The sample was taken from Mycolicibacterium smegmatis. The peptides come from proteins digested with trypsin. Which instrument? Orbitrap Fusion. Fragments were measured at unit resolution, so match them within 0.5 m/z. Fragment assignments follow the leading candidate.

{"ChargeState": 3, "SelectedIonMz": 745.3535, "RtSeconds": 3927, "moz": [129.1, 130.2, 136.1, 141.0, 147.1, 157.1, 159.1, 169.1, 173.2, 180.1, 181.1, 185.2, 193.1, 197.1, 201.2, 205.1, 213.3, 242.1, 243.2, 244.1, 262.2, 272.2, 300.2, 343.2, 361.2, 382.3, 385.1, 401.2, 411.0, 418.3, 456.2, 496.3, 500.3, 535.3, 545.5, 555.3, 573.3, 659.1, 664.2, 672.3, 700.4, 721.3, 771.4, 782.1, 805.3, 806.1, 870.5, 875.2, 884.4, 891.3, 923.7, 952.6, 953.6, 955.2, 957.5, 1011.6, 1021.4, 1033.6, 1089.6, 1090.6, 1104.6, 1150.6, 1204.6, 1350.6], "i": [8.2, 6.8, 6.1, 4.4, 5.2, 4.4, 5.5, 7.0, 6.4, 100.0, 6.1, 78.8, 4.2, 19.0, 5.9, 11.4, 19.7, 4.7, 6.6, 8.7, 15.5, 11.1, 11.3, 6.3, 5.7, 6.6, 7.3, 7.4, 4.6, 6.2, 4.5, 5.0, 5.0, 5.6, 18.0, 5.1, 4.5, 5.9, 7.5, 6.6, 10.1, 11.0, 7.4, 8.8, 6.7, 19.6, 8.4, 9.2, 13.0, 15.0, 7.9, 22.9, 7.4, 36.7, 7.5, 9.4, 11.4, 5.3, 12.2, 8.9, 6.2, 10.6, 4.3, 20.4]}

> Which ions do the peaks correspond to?
185.2 = a2, 1350.6 = y12, 213.3 = b2, 262.2 = y2, 884.4 = y8, 1021.4 = y9, 272.2 = b6²⁺, 721.3 = y7, 1150.6 = y10, 1011.6 = y19²⁺, 875.2 = y16²⁺, 782.1 = y14²⁺, 244.1 = y2-H2O, 129.1 = y1-H2O, 664.2 = y6, 385.1 = b4, 672.3 = b7, 136.1 = imm Y, 361.2 = y7²⁺, 535.3 = y5, 147.1 = y1

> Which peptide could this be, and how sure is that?
- LVGDTGEIVSIEHYGESADDK (99%)

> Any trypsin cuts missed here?
Missed sites: 0.

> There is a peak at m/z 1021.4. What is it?
m/z 1021.4 is assigned as y9, that is, the last 9 residues (HYGESADDK), charge 1+.

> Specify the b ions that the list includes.
b2, b4, b6 and b7.

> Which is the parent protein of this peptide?
Transketolase (tkt, A0QWY0), residues 653 to 673.